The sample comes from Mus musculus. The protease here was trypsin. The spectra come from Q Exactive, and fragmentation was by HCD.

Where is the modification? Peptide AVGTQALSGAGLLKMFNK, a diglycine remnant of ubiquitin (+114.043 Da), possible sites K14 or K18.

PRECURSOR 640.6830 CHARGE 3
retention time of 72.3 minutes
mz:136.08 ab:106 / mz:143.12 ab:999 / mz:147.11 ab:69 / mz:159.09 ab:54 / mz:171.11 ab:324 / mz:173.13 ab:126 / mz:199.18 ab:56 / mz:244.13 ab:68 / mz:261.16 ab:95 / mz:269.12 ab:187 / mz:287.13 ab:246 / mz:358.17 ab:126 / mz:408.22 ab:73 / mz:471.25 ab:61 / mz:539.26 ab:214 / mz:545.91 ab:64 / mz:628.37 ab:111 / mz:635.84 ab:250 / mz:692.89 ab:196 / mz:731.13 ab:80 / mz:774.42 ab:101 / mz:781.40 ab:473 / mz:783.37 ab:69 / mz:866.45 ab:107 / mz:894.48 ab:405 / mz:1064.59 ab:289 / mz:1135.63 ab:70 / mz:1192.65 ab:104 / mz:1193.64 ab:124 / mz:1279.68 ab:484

The site that agrees with y1 at 147.11, y3 at 408.22 and y4 at 539.26 is K14 and not K18. The modification is assigned to K14: AVGTQALSGAGLLK[GG]MFNK.

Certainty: near certain
Identified fragments:
147.11 y1
261.16 y2
408.22 y3
539.26 y4
781.40 y5
894.48 y6
1064.59 y8
1135.63 y9
1192.65 y10
1279.68 y11
171.11 b2
244.13 y2-17
866.45 y16-18^2
143.12 a2
269.12 internal-GTQ-18
287.13 internal-GTQ
358.17 internal-GTQA